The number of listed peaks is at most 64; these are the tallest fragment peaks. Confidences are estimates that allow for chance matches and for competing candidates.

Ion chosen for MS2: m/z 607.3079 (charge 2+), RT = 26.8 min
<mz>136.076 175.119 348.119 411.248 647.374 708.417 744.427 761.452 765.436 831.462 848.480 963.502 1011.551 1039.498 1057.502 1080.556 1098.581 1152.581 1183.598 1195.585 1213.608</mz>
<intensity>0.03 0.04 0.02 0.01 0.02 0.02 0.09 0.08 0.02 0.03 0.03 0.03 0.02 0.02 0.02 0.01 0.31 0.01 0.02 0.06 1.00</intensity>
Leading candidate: DSYSPPHVRR (prob. 99%)
PTMs: none | Calculated mass: 1212.6000 Da | Error: +1.1 ppm | Backbone bonds with an ion: 5 of 9 | Source protein: Ral GTPase-activating protein subunit beta (RALGAPB, Q86X10) | Residues: 1450-1459 | Taxon: Homo sapiens | Measured neutral mass: 1212.601 Da | Order taken from the database: P5-R9
Ions assigned:
175.119 → y1
761.452 → y6
848.480 → y7
1011.551 → y8
1098.581 → y9
1039.498 → b9
647.374 → y5-NH3
744.427 → y6-NH3
831.462 → y7-NH3
348.119 → b3-H2O
1213.608 → precursor
136.076 → imm. Y

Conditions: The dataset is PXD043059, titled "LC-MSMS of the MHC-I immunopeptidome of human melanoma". Origin (species): Homo sapiens. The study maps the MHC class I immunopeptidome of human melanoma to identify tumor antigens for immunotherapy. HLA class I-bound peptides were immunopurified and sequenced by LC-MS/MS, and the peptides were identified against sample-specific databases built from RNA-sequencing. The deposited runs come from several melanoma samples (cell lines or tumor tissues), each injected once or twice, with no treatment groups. Recorded for this sample: extract: MHC class I immunoprecipitated peptides. No protease digestion was performed before the peptides were measured. Note that the instrument was orbitrap.